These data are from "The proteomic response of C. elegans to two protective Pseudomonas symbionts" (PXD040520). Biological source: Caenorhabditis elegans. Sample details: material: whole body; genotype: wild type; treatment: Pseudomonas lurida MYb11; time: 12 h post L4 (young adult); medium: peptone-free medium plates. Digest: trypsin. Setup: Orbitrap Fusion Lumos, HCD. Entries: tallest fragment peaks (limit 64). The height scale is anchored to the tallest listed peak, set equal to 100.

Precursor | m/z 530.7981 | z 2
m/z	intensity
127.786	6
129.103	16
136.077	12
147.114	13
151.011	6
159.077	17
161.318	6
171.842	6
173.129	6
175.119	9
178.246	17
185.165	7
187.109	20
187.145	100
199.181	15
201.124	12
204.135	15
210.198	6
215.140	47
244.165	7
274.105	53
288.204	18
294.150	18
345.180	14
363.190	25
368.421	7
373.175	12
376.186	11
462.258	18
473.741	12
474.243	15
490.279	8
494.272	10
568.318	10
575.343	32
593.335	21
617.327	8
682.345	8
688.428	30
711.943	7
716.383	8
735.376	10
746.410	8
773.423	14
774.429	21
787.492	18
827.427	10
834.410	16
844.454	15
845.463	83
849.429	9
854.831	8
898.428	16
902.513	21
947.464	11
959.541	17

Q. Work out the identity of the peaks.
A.
| m/z | ion |
|---|---|
| 129.10 | y(1)-H2O |
| 147.11 | y(1) |
| 159.08 | b(2) |
| 274.11 | b(3) |
| 345.18 | y(3)-H2O |
| 363.19 | y(3) |
| 373.18 | b(4) |
| 462.26 | y(4) |
| 575.34 | y(5) |
| 688.43 | y(6) |
| 787.49 | y(7) |
| 959.54 | y(9) |

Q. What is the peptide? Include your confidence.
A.
* TGDVIIVTDK [confident, 99%]

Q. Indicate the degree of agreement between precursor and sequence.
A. Since the calculated m/z is 530.7979, the error works out to +0.4 ppm.

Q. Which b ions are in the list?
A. b2, b3 and b4.

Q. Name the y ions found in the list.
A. y1, y3, y4, y5, y6, y7 and y9.